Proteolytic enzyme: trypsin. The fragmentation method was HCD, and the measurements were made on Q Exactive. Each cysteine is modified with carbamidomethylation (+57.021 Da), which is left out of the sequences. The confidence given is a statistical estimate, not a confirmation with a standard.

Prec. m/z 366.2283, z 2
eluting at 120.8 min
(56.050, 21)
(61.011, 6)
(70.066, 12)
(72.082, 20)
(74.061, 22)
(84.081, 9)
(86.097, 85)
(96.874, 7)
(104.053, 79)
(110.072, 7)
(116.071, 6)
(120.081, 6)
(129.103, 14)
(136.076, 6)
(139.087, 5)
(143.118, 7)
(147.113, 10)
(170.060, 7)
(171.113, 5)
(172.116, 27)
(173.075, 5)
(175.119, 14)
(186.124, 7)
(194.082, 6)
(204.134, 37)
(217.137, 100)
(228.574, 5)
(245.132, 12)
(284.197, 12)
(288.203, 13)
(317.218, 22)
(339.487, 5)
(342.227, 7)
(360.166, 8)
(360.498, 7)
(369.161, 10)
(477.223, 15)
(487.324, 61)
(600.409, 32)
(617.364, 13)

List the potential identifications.
MLGLIGK (near certain, 98%)

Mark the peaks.
84.081 (immonium K-NH3); 86.097 (immonium L/I); 104.053 (immonium M); 129.103 (y1-H2O); 143.118 (internal LG-CO); 147.113 (y1); 171.113 (internal LG); 186.124 (y2-H2O); 204.134 (y2); 217.137 (a2); 245.132 (b2); 284.197 (internal LGL); 317.218 (y3); 487.324 (y5); 600.409 (y6)